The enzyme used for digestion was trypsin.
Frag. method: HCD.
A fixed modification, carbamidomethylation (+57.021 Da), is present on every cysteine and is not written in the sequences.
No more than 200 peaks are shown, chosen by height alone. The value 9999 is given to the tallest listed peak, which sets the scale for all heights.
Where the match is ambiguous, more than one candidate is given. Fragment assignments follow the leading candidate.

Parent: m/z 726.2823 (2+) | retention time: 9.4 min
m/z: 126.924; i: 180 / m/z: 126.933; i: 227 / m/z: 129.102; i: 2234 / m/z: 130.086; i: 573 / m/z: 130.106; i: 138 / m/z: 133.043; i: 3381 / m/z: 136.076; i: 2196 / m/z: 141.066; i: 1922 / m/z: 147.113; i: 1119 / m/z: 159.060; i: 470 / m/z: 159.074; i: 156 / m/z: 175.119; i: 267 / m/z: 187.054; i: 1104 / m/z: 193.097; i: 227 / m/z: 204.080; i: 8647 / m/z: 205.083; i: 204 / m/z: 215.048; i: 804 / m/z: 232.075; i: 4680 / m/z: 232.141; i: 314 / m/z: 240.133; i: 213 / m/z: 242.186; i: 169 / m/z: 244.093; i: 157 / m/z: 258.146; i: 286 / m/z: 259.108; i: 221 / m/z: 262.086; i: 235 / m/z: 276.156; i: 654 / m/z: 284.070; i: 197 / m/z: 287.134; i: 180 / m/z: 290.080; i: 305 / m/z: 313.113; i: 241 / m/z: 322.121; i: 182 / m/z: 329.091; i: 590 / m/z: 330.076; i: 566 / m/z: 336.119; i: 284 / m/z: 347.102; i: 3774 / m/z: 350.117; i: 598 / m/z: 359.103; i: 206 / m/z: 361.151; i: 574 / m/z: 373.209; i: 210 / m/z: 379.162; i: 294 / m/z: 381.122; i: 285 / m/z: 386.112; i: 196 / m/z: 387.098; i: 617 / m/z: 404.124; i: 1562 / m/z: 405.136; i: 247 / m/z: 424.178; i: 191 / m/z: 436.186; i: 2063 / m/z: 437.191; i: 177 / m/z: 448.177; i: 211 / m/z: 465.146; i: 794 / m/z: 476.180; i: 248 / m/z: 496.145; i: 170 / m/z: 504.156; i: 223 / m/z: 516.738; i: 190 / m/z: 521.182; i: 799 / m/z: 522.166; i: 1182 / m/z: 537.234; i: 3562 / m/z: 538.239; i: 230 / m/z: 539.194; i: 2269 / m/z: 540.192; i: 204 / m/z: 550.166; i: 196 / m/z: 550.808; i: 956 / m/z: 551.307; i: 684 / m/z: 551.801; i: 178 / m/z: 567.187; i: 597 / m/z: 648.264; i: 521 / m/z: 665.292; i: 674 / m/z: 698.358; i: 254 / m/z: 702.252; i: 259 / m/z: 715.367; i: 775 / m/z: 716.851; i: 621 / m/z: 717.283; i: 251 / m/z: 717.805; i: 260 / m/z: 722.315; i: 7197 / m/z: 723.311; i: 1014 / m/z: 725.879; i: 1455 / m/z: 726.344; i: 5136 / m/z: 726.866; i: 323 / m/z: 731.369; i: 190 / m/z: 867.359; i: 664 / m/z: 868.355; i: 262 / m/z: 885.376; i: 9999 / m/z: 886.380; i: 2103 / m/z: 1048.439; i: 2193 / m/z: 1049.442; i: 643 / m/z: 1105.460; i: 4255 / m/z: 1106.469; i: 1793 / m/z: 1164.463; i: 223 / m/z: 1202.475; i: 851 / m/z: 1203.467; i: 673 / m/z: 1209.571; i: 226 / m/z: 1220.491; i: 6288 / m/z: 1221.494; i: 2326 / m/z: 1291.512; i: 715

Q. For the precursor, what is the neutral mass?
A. The expression (m/z − 1.00728) × 2 evaluates to 1450.550 Da.

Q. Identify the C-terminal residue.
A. Lysine [K].

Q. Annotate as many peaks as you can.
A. 147.11 = y1 +K; 276.16 = y2 +E; 436.19 = y3 +C; 537.23 = y4 +T; 665.29 = y5 +Q; 722.32 = y6 +G; 885.38 = y7 +Y; 1048.44 = y8 +Y; 1105.46 = y9 +G; 1220.49 = y10 +D; 232.08 = b2 +CA; 347.10 = b3 +D; 404.12 = b4 +G; 567.19 = b5 +Y; 129.10 = y1-H2O; 130.09 = y1-NH3; 258.15 = y2-H2O; 648.26 = y5-NH3; 867.36 = y7-H2O; 1202.48 = y10-H2O; 329.09 = b3-H2O; 386.11 = b4-H2O; 133.04 = a1; 204.08 = a2; 539.19 = a5; 717.28 = prec-H2O++; 244.09 = int(ADG); 262.09 = int(TC); 287.13 = int(GQT); 290.08 = int(CE); 336.12 = int(DGY); 136.08 = imm(Y); 130.11 = y1-H2O iso1; 205.08 = a2 iso1; 437.19 = y3 iso1; 538.24 = y4 iso1; 540.19 = a5 iso1; 868.36 = y7-H2O iso1; 886.38 = y7 iso1; 1049.44 = y8 iso1; 1106.47 = y9 iso1; 1221.49 = y10 iso1

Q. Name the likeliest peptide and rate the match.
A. CADGYYGQTCEK (99%)

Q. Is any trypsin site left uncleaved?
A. Missed cleavages: none.

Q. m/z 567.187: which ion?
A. m/z 567.187 is identified as b5, representing the first 5 residues (CADGY), charge 1+.

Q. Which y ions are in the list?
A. y1, y2, y3, y4, y5, y6, y7, y8, y9 and y10.

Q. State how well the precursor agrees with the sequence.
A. A theoretical m/z of 726.2819 puts the error at +0.5 ppm.